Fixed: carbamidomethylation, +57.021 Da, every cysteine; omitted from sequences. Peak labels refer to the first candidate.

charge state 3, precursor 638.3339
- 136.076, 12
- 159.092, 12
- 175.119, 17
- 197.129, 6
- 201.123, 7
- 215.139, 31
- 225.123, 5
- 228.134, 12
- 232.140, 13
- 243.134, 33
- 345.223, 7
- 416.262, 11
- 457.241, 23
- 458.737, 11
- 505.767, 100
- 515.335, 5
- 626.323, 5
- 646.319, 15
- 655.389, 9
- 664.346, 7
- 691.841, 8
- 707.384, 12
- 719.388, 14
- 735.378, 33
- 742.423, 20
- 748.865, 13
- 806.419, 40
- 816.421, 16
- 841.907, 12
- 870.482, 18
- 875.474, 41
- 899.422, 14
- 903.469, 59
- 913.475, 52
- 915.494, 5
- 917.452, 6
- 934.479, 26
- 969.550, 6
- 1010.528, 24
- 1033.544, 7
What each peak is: y1 +R (175.119), y6 (646.319), y8 +GL (816.421), y9 +P (913.475), y9^2+ (457.241), y10 +P (1010.528), y10^2+ (505.767), b6 (664.346), b7 +A (735.378), b9 +PA (903.469), a7 (707.384), a9 (875.474), int(IS) (201.123), Y immonium (136.076)
Proposed sequence: RISYGSAPAPPGLAEEAAR
Assignment confidence: good, 90%
PTMs: none
Precursor mass error: -0.2 ppm
Bond coverage: 7 of 18
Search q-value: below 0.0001
Neutral mass: 1911.980 Da
Residues the ladder does not order: R1-S6, P8-A9, G12-L13, A14-A18

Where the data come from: The sample derives from Frankia alni ACN14a. Conditions of this sample: strain: ACN14a. Proteins were cut into peptides with trypsin. The instrument was Q Exactive.